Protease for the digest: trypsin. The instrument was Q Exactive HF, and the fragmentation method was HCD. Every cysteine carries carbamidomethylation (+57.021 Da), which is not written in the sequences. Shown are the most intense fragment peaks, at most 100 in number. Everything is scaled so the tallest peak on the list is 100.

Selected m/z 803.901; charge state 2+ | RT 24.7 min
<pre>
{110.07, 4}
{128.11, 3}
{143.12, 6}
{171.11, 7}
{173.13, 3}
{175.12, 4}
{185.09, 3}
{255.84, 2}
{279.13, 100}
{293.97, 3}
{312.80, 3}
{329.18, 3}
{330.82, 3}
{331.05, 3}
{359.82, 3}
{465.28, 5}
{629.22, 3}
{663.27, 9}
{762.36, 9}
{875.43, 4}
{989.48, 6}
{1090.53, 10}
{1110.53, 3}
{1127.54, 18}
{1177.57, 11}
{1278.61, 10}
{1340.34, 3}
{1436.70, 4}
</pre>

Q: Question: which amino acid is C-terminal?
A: Arginine, written R.

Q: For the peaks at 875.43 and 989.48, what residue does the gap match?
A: Taking the difference yields 114.05, in agreement with asparagine (N), residue mass 114.04.

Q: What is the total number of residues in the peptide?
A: Peptide length = 15 residues.

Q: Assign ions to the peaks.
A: {"y10": 1177.57, "y9": 1090.53, "y11": 1278.61, "y6": 762.36, "b2": 171.11, "a2": 143.12, "y8": 989.48, "y7": 875.43, "y13": 1436.70, "y1": 175.12, "b4": 329.18}

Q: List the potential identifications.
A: VAGTTSTNLSLEEER
Conf.: 0.99

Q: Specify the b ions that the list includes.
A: b2 and b4.

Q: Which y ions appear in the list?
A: y1, y6, y7, y8, y9, y10, y11 and y13.

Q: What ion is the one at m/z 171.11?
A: m/z 171.11 is labelled b2, which refers to the first 2 residues (VA), charge 1+.

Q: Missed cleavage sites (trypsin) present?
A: Zero missed sites.